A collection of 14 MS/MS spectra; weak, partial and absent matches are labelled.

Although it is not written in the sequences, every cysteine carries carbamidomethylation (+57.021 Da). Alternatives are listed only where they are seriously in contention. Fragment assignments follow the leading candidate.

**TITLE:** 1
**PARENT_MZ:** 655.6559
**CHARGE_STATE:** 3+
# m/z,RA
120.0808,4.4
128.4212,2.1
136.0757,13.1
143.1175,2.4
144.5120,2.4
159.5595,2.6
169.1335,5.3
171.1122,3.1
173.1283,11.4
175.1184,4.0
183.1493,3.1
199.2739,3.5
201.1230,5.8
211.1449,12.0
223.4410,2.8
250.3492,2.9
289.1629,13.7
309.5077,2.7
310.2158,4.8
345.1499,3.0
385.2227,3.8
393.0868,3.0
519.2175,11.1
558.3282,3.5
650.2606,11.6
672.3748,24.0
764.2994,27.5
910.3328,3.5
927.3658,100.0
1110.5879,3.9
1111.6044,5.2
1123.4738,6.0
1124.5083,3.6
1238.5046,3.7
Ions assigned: 120.0808 Imm-F | 136.0757 Imm-Y | 143.1175 a2 | 171.1122 b2 | 175.1184 y1 | 183.1493 internal-PL-28 | 211.1449 internal-PL | 289.1629 y2 | 310.2158 internal-PLV | 519.2175 y4 | 558.3282 internal-PLVFT | 650.2606 y5 | 672.3748 internal-PLVFTN | 764.2994 y6 | 910.3328 y7-17 | 927.3658 y7 | 1123.4738 y9
Best hit: VAPLVFTNPVYNMDDNR [99%]
Modifications: none
Theoretical neutral mass: 1963.9462 Da
Cleavages seen: 8 of 16
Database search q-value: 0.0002
Order not shown by the fragments: V1-A2, P3-N8, P9-V10

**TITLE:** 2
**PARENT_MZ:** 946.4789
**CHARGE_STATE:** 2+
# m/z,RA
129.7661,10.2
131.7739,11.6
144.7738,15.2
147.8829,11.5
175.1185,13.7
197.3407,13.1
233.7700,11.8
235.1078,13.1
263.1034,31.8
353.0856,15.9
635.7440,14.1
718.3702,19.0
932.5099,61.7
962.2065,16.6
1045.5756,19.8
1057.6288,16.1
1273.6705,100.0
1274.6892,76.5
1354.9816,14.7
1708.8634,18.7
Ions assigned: 175.1185 y1 | 235.1078 a2 | 263.1034 b2 | 718.3702 y6 | 932.5099 y8 | 1045.5756 y9 | 1273.6705 y11
Best hit: DFIENPMITITAEEIR [90%]
Modifications: none
Theoretical neutral mass: 1890.9397 Da
Cleavages seen: 6 of 15
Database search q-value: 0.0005
Species: Trichoplusia ni
Order not shown by the fragments: D1-F2, I3-N5, P6-M7, T9-I10, T11-I15

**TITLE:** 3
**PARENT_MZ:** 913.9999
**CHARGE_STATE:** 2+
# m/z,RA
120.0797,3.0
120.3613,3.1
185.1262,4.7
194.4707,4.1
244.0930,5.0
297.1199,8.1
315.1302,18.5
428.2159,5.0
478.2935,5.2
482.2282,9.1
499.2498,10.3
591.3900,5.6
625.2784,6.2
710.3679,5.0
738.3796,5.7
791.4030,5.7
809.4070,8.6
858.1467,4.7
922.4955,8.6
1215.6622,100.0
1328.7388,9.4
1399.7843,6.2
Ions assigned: 120.0797 Imm-F | 244.0930 b2 | 297.1199 b3-18 | 315.1302 b3 | 428.2159 b4 | 478.2935 y4 | 482.2282 b5-17 | 499.2498 b5 | 591.3900 y5 | 1215.6622 y11 | 1328.7388 y12 | 1399.7843 y13
Best hit: ENALALPEDSPVLAIFK [90%]
Modifications: none
Theoretical neutral mass: 1825.9826 Da
Cleavages seen: 7 of 16
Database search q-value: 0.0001
Species: Trichoplusia ni
Order not shown by the fragments: E1-N2, P7-V12, A14-K17

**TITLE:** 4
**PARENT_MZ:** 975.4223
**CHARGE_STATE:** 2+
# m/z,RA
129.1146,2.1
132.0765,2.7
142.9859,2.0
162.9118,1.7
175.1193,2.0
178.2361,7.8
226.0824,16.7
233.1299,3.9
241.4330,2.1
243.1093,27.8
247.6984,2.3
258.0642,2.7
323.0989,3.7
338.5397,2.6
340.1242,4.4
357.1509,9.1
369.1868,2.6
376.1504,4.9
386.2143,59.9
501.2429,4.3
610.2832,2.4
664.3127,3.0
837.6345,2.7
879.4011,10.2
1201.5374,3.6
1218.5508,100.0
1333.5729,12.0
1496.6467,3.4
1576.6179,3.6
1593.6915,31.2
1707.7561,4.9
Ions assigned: 129.1146 Imm-R | 175.1193 y1 | 226.0824 b2-17 | 243.1093 b2 | 340.1242 b3-17 | 357.1509 b3 | 369.1868 y3-17 | 376.1504 internal-PYD | 386.2143 y3 | 501.2429 y4 | 664.3127 y5 | 879.4011 y7 | 1201.5374 y10-17 | 1218.5508 y10 | 1333.5729 y11 | 1496.6467 y12 | 1593.6915 y13 | 1707.7561 y14
Best hit: NQNPYDPNQSQYDPNR [99%]
Modifications: none
Theoretical neutral mass: 1948.8300 Da
Cleavages seen: 10 of 15
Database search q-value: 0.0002
Species: Trichoplusia ni
Order not shown by the fragments: N1-Q2, P7-Q9, S10-Q11, P14-N15

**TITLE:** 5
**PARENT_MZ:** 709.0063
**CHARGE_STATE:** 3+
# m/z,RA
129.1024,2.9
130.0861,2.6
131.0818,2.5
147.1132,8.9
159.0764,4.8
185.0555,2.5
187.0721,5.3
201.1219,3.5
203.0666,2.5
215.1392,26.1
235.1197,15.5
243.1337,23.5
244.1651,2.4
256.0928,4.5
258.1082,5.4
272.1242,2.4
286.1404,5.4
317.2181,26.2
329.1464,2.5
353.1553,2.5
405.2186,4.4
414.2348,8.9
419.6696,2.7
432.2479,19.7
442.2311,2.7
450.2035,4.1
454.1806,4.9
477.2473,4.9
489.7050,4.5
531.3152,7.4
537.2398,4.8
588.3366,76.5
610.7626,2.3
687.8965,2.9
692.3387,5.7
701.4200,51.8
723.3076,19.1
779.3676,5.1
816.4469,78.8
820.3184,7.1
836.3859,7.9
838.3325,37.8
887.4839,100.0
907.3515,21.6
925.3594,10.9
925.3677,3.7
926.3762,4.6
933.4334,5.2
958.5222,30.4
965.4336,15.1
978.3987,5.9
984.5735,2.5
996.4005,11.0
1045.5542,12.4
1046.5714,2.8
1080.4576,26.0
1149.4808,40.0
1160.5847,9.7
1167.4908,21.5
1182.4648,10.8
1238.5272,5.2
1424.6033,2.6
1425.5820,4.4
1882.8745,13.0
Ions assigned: 129.1024 y1-18 | 130.0861 y1-17 | 131.0818 internal-SA-28 | 147.1132 y1 | 159.0764 internal-SA | 185.0555 internal-DS-18 | 187.0721 internal-GE | 203.0666 internal-DS | 215.1392 a2 | 235.1197 internal-PH | 243.1337 b2 | 258.1082 internal-AAD | 272.1242 internal-GVD | 286.1404 internal-DLG | 317.2181 y3 | 329.1464 internal-GVDG | 353.1553 internal-HSQ | 414.2348 y4-18 | 432.2479 y4 | 477.2473 b4 | 531.3152 y5 | 537.2398 internal-PHSQS | 588.3366 y6 | 610.7626 b12-18^2+ | 692.3387 b6 | 701.4200 y7 | 779.3676 b7 | 816.4469 y8 | 836.3859 b8 | 887.4839 y9 | 933.4334 y19-17^2+ | 958.5222 y10 | 965.4336 b9 | 1045.5542 y11 | 1080.4576 b10 | 1149.4808 b11-18 | 1160.5847 y12 | 1167.4908 b11 | 1238.5272 b12 | 1424.6033 b14 | 1882.8745 y19
Best hit: LEPHSQSGEDSAADLGVDGIK [99%]
Modifications: none
Theoretical neutral mass: 2123.9971 Da
Cleavages seen: 16 of 20
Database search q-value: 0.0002
Species: Trichoplusia ni
Order not shown by the fragments: L1-E2, P3-H4, S5-Q6, G19-I20

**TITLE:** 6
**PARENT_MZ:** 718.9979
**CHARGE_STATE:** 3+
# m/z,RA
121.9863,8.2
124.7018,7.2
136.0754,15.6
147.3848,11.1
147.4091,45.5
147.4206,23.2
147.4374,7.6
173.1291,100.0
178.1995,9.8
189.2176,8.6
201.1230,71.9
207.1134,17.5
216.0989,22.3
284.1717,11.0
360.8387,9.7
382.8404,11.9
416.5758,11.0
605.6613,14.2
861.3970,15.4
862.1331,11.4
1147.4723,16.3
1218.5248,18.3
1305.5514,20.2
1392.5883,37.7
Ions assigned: 136.0754 Imm-Y | 173.1291 a2 | 201.1230 b2 | 207.1134 y3^2+ | 216.0989 internal-SQ | 284.1717 y2 | 1147.4723 y10 | 1218.5248 y11 | 1305.5514 y12 | 1392.5883 y13
Best hit: SLAYSQLSSADSTDTQSEHK [90%]
Modifications: none
Theoretical neutral mass: 2153.9713 Da
Cleavages seen: 7 of 19
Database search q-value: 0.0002
Species: Trichoplusia ni
Order not shown by the fragments: S1-L2, A3-L7, D11-S17, H19-K20

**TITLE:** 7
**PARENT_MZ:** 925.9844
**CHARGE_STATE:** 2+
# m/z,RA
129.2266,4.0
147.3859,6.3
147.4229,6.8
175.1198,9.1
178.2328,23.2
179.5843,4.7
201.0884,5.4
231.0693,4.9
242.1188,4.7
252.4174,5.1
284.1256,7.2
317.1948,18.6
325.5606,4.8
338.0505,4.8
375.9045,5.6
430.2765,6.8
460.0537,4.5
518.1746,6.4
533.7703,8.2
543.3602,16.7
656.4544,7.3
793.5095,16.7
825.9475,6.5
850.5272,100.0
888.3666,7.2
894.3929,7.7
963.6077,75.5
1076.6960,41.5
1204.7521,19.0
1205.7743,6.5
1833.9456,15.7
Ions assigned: 175.1198 y1 | 201.0884 b2 | 317.1948 y3 | 430.2765 y4 | 518.1746 b5 | 543.3602 y5 | 656.4544 y6 | 793.5095 y7 | 825.9475 y15^2+ | 850.5272 y8 | 888.3666 b8 | 963.6077 y9 | 1076.6960 y10 | 1204.7521 y11
Best hit: AEDSDEQLLGHLLIAAR [99%]
Modifications: none
Theoretical neutral mass: 1849.9534 Da
Cleavages seen: 12 of 16
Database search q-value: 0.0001
Species: Trichoplusia ni
Order not shown by the fragments: A1-E2, D3-D5

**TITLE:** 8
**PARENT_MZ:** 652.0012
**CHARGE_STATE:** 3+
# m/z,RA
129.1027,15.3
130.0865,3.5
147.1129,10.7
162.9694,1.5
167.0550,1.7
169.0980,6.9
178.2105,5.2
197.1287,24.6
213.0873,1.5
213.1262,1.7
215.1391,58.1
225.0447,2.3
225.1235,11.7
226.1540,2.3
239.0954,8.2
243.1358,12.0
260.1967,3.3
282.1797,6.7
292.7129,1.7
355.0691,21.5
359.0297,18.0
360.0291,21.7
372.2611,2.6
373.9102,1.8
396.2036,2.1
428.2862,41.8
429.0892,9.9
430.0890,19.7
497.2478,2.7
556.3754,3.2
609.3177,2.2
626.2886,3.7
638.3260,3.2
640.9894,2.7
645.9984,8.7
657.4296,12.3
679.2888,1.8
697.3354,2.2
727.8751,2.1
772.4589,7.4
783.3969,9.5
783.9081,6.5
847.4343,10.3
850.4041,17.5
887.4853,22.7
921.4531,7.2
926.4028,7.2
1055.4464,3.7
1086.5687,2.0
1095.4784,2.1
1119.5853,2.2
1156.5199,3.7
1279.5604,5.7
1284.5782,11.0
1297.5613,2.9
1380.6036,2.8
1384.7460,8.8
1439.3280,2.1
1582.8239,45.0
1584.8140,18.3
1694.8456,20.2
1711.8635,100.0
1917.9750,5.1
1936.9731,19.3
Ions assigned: 129.1027 y1-18 | 130.0865 y1-17 | 147.1129 y1 | 169.0980 internal-PA | 213.0873 internal-PD | 215.1391 a2 | 225.1235 b2-18 | 226.1540 internal-KP | 243.1358 b2 | 260.1967 y2 | 282.1797 internal-PAL | 428.2862 y4 | 556.3754 y5 | 638.3260 b6-18 | 645.9984 parent-18^3+ | 657.4296 y6 | 727.8751 y13^2+ | 772.4589 y7 | 783.3969 y15-17^2+ | 847.4343 y16-18^2+ | 850.4041 b8-18 | 887.4853 y8 | 921.4531 b9-18 | 1086.5687 y10 | 1279.5604 b12-18 | 1297.5613 b12 | 1380.6036 b13-18 | 1582.8239 y15 | 1694.8456 y16-17 | 1711.8635 y16
Best hit: ELEGARPDAQDDTKPALK [99%]
Modifications: none
Theoretical neutral mass: 1952.9803 Da
Cleavages seen: 11 of 17
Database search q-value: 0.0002
Species: Trichoplusia ni
Order not shown by the fragments: E1-L2, G4-A5, R6-D8, A9-Q10, P15-A16

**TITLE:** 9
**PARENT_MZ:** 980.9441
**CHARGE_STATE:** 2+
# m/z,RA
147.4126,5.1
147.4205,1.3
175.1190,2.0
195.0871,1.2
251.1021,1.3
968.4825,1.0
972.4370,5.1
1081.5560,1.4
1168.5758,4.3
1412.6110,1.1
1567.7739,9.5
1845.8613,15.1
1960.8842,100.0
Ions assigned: 175.1190 y1 | 251.1021 a2 | 972.4370 parent-17^2+ | 1081.5560 y9 | 1168.5758 y10 | 1567.7739 y13 | 1845.8613 y15 | 1960.8842 parent
Best hit: DYDRNESINSMSNFLR [90%]
Modifications: none
Theoretical neutral mass: 1959.8745 Da
Cleavages seen: 5 of 15
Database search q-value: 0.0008
Species: Trichoplusia ni
Order not shown by the fragments: Y2-D3, R4-E6, I8-L15

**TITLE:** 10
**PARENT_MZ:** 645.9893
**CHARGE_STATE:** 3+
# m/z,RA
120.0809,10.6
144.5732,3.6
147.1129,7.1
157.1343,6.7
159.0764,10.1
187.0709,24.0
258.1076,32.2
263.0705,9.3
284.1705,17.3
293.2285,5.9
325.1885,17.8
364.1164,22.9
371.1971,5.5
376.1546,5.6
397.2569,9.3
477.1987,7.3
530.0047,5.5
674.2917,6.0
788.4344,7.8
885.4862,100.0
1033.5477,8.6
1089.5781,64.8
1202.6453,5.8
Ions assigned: 120.0809 Imm-F | 147.1129 y1 | 159.0764 a2 | 187.0709 b2 | 258.1076 b3 | 263.0705 internal-DM[Oxidation] | 284.1705 y2 | 364.1164 internal-TDM[Oxidation] | 371.1971 b4 | 376.1546 internal-DM[Oxidation]I | 397.2569 y3 | 477.1987 internal-ITDM[Oxidation] | 788.4344 y6 | 885.4862 y7 | 1089.5781 y9 | 1202.6453 y10
Best hit: ADAITDM[Oxidation]IGFPDYILHK [99%]
Modifications: oxidation on M7
Theoretical neutral mass: 1934.9448 Da
Cleavages seen: 10 of 16
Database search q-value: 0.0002
Order not shown by the fragments: A1-D2, T5-M7, G9-F10, D12-I14

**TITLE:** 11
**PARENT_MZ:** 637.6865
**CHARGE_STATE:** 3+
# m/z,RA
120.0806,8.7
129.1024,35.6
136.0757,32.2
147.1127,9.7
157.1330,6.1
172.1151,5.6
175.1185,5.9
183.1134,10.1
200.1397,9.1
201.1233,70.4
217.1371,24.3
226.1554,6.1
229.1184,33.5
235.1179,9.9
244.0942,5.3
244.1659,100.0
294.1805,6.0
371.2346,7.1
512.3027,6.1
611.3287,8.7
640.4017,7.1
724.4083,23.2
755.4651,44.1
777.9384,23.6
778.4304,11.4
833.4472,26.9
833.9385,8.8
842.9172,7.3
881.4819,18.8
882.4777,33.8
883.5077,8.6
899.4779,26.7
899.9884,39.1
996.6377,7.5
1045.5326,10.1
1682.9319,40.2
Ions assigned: 129.1024 y1-18 | 147.1127 y1 | 201.1233 a2 | 226.1554 y2-18 | 229.1184 b2 | 244.0942 internal-DQ | 244.1659 y2 | 640.4017 y6-18 | 755.4651 y7 | 777.9384 y14^2+ | 833.4472 y15-17^2+ | 899.4779 y16^2+ | 996.6377 y9 | 1682.9319 y15
Best hit: LDQDDQSLLKPTITVPK [90%]
Modifications: none
Theoretical neutral mass: 1910.0361 Da
Cleavages seen: 7 of 16
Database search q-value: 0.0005
Species: Trichoplusia ni
Order not shown by the fragments: D4-L8, L9-K10, P11-V15

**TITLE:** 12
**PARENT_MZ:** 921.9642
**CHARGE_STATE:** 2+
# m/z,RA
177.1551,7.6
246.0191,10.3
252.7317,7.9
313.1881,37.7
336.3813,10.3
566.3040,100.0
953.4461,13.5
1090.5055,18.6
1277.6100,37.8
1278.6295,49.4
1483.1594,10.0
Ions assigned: 313.1881 b3 | 566.3040 y5 | 953.4461 y10 | 1090.5055 y11
Best hit: LAQLQAQHGGTGDPNHAK [60%]

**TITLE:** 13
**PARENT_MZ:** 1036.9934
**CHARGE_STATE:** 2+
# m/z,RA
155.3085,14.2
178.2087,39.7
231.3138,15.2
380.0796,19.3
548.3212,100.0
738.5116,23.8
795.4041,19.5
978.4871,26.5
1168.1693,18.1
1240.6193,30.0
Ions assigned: 548.3212 y4 | 978.4871 y8 | 1240.6193 y10
Best hit: FLDDDVQYVSVEDPYIR [60%]

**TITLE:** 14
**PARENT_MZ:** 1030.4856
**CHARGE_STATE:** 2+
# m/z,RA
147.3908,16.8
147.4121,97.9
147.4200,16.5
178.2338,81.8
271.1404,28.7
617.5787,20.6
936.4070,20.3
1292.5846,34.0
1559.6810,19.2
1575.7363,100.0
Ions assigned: 271.1404 b3 | 936.4070 y8 | 1292.5846 y11 | 1575.7363 y14
Best hit: QAAVDPSVLNECGLDENTK [60%]

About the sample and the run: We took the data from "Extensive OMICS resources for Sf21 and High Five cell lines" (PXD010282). Species in the dataset: Spodoptera frugiperda and Trichoplusia ni. Proteins were subjected to digestion with trypsin. Peaks come from MaxQuant's processed lists, in which most multiply charged fragments are given as 1+.